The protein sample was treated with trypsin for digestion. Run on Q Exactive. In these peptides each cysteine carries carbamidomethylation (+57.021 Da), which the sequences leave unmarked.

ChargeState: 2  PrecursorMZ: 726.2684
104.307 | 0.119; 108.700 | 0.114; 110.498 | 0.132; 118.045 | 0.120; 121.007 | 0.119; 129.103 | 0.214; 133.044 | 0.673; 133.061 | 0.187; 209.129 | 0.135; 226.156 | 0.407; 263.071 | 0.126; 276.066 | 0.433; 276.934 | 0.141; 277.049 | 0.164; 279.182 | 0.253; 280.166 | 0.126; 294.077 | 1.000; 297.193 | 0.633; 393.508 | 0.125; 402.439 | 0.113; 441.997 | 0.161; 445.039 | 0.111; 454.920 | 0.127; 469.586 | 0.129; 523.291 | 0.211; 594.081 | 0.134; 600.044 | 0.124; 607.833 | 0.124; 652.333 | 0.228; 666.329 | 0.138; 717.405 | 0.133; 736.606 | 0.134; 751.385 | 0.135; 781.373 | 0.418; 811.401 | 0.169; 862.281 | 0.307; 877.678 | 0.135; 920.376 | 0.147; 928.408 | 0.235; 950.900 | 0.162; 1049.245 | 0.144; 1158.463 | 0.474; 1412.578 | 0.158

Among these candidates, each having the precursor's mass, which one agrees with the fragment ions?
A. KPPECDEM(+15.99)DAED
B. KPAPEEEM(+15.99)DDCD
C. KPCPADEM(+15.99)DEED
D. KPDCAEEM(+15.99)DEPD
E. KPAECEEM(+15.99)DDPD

B. The counts of b and y ions that match are 1 for A, 8 for B, 1 for C, 1 for D and 2 for E.

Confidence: secure
Labelled peaks:
y2: 294.077
Imm-C(cam): 133.044
b3: 297.193
b10: 1158.463
y2-H2O: 276.066
b7: 781.373
b2: 226.156
b3-H2O: 279.182
b8: 928.408
b6: 652.333
b5: 523.291
b2-NH3: 209.129
b3-NH3: 280.166
internal-M(+15.99)D: 263.071